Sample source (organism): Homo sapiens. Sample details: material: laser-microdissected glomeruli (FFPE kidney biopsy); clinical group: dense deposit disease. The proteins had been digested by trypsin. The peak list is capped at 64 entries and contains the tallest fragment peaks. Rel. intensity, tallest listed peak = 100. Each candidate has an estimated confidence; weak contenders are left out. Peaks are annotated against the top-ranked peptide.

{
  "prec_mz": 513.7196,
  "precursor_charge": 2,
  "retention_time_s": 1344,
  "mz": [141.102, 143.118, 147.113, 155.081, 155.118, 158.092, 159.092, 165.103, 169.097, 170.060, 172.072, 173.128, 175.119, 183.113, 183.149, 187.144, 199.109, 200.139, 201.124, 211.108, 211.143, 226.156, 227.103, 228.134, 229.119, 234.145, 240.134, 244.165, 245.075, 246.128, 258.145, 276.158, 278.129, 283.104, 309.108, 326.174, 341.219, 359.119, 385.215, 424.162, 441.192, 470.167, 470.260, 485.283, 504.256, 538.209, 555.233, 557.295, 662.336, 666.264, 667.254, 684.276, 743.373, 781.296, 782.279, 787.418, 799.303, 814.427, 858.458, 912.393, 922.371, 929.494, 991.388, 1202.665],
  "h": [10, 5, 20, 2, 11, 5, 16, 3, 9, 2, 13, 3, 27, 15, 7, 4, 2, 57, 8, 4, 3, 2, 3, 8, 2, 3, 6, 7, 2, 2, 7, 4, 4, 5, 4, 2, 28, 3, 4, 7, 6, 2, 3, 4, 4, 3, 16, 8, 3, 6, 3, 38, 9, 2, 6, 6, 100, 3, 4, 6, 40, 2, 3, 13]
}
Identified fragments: 175.119 is y1; 278.129 is y2; 441.192 is y3; 555.233 is y4; 684.276 is y5; 799.303 is y6; 912.393 is y7; 228.134 is b2; 158.092 is y1-17; 424.162 is y3-17; 538.209 is y4-17; 666.264 is y5-18; 667.254 is y5-17; 781.296 is y6-18; 782.279 is y6-17; 211.108 is b2-17; 200.139 is a2; 201.124 is internal LD-28; 229.119 is internal LD; 245.075 is internal DE; 359.119 is internal DEN
ID: NLDENYCR - 99%
PTMs: none | Calculated mass: 1025.4236 Da | Intensity explained: 50% | Cleavages seen: 7 of 7 | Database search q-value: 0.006 | From protein: Plasminogen (PLG, P00747) | Location: 318-325